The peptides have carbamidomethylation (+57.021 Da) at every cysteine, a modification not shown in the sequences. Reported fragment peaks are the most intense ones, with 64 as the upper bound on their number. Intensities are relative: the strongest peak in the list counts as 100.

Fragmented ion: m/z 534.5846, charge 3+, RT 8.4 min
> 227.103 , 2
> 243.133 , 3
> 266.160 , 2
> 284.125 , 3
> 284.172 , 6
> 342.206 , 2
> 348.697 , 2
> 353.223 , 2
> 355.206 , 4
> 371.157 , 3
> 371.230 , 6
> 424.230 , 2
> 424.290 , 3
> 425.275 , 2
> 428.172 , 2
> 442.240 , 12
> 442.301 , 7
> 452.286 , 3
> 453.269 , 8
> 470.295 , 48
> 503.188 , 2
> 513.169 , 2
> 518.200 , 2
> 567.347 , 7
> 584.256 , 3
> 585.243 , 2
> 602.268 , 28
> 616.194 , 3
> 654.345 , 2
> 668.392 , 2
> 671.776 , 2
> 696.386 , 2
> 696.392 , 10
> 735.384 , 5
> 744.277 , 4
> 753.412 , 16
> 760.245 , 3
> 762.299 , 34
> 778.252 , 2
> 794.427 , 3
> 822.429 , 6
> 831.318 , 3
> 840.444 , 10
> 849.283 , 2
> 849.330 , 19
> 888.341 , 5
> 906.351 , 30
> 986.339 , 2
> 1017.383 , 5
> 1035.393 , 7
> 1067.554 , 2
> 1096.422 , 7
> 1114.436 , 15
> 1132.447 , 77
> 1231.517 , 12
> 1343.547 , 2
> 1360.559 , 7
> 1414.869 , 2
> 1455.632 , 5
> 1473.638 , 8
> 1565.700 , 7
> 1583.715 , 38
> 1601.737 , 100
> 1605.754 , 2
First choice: KLEVPEGSCCSAHK
Conf.: 0.99
Elemental formula: C65H108N20O23S2
Calculated mass: 1600.7338 Da
Error: -1.1 ppm
Share of listed intensity explained: 84%
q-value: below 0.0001
From protein: Methylmalonyl-CoA mutase (Amuc_1984, B2UNS9)
Organism: Akkermansia muciniphila
Precursor neutral mass: 1600.732 Da
Residues the ladder does not order: none
Ion assignments: 284.172 is y2, 355.206 is y3, 442.240 is y4, 602.268 is y5, 762.299 is y6, 849.330 is y7, 906.351 is y8, 1035.393 is y9, 518.200 is y9 2+, 1132.447 is y10, 1231.517 is y11, 1360.559 is y12, 1473.638 is y13, 371.230 is b3, 470.295 is b4, 567.347 is b5, 696.392 is b6, 348.697 is b6 2+, 753.412 is b7, 840.444 is b8, 1455.632 is b13, 266.160 is y2-H2O, 424.230 is y4-H2O, 584.256 is y5-H2O, 585.243 is y5-NH3, 831.318 is y7-H2O, 888.341 is y8-H2O, 1017.383 is y9-H2O, 1114.436 is y10-H2O, 671.776 is y12-H2O 2+, 452.286 is b4-H2O, 453.269 is b4-NH3, 822.429 is b8-H2O, 442.301 is a4, 668.392 is a6, 1601.737 is p, 227.103 is PE internal, 243.133 is LE internal, 284.125 is PEG internal, 371.157 is PEGS internal

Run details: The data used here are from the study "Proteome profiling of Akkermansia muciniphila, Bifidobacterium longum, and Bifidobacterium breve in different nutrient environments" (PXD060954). Sample organism: Akkermansia muciniphila ATCC BAA-835. The protein sample was treated with trypsin for digestion. Instrument = timsTOF Pro.